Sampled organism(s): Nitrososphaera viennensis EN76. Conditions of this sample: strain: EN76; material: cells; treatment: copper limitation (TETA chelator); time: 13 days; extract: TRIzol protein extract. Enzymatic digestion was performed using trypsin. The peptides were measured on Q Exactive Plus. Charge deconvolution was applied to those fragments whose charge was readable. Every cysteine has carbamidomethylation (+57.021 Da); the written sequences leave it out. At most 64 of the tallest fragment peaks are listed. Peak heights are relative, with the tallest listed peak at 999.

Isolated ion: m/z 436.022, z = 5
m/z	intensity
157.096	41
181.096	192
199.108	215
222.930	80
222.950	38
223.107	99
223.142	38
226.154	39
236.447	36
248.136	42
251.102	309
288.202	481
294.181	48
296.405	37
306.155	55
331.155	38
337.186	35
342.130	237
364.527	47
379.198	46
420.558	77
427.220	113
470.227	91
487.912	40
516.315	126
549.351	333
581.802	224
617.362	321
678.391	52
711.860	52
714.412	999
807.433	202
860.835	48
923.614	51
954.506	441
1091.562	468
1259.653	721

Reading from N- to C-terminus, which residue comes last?
Lysine (K)

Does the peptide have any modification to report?
No, none to report.

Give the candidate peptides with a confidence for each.
NGLKPEDYPAHFEEVRFK - almost certain, 99%

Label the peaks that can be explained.
y10 = 1259.65, y8 = 1091.56, y7 = 954.51, y4 = 549.35, int PED = 342.13, y9^2 = 581.80, y6 = 807.43, int KPED = 470.23, y10^3 = 420.56, int PAH = 306.16, y11^2 = 711.86, y5 = 678.39, y2 = 294.18, y8^3 = 364.53, int KP = 226.15